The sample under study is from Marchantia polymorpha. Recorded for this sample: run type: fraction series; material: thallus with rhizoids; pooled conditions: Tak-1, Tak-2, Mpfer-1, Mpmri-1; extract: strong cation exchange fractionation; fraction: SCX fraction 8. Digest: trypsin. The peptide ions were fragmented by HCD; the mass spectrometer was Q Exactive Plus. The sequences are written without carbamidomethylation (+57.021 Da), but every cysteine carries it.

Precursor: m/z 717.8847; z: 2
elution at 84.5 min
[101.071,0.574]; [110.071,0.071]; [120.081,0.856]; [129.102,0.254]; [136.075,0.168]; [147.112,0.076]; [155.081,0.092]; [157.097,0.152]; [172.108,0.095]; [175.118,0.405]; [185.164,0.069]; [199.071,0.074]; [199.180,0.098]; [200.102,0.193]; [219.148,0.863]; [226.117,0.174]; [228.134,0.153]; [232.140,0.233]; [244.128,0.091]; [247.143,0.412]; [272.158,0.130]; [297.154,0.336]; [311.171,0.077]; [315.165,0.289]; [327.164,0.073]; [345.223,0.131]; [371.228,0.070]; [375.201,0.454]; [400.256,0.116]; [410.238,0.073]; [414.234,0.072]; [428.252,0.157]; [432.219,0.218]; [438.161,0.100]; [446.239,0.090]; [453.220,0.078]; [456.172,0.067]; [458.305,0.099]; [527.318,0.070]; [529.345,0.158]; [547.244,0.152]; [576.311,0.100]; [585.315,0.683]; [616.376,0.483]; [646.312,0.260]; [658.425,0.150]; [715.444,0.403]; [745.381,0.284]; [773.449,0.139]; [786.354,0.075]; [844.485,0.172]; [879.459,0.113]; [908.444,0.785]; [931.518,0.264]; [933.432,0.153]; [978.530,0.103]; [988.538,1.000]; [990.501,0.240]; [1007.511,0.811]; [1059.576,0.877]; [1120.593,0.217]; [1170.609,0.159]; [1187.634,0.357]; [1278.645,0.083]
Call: GVSAIVYVVDAADR (confidence 99%)
Theoretical neutral mass: 1433.7514 Da | Bond coverage: 10 of 13 | Source protein: Uncharacterized protein (AXG93_3384s1090, A0A176WH58) | Neutral mass: 1433.755 Da
Matched peaks: 129.102 a2; 136.075 immonium Y; 157.097 b2; 175.118 y1; 226.117 b3-H2O; 244.128 b3; 272.158 int. SAI; 297.154 b4-H2O; 315.165 b4; 371.228 int. VSAI; 400.256 a5; 410.238 b5-H2O; 428.252 b5; 432.219 y4; 527.318 b6; 547.244 y5; 646.312 y6; 745.381 y7; 908.444 y8; 1007.511 y9; 1120.593 y10